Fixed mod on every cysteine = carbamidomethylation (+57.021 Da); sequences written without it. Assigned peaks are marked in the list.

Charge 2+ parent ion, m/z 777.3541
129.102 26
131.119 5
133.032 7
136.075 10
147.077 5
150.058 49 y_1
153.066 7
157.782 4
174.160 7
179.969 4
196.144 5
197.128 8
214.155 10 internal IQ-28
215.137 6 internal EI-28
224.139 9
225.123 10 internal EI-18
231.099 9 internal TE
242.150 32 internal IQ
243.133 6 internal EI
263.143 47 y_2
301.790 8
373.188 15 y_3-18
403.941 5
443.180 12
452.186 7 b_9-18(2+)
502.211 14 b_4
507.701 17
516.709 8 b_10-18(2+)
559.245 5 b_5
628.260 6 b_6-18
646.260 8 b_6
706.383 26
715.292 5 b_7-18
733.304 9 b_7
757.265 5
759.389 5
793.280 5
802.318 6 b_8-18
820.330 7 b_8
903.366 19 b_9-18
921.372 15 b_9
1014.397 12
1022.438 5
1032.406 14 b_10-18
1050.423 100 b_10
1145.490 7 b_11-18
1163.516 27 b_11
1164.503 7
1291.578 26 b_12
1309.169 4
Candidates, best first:
- KEEDGSSSTEIQLM | 99%
PTMs: none | Precursor mass error: +0.6 ppm | Explained intensity: 69% | Bonds covered: 10 of 13 | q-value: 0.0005 | Protein's organism: Mus musculus | Measured neutral mass: 1552.694 Da | Specificity: one end was not made by the enzyme

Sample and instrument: Species in the dataset: Bos taurus and Mus musculus. Enzyme used for proteolysis: trypsin. Acquired on Q Exactive HF with HCD.